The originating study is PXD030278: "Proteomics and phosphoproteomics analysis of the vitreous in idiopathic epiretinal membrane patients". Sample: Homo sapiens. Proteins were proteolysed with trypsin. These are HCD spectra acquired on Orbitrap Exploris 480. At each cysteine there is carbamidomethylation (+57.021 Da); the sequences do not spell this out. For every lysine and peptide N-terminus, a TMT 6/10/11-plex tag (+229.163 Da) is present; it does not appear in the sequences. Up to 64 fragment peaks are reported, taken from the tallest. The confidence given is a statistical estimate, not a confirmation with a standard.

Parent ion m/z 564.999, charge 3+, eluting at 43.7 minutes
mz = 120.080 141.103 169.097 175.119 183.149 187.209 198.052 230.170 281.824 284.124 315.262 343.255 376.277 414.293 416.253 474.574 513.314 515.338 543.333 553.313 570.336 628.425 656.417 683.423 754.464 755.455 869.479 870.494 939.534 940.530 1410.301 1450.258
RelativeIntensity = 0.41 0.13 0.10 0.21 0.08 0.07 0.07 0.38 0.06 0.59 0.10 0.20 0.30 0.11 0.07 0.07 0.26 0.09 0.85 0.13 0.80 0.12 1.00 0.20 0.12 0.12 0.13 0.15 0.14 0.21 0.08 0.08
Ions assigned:
internal PA-CO	141.103
internal PA	169.097
y1	175.119
cleaved tag	230.170
internal PAD	284.124
a1	315.262
b1	343.255
b2	414.293
y4	513.314
a3	515.338
b3	543.333
y5-NH3	553.313
y5	570.336
a4	628.425
b4	656.417
y6	683.423
y7	754.464
y8	869.479
b7	939.534
y9	940.530
Peptide matches:
#1 LAELPADALGPLQR - 99%
PTMs: only the fixed ones; Formula: C73[13C]4H130N19[15N]O22; Theoretical neutral mass: 1691.9773 Da; Explained intensity: 79%; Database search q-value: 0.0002; Taxon: Homo sapiens; Measured neutral mass: 1691.975 Da; Order not fixed by the main ion series: P11-Q13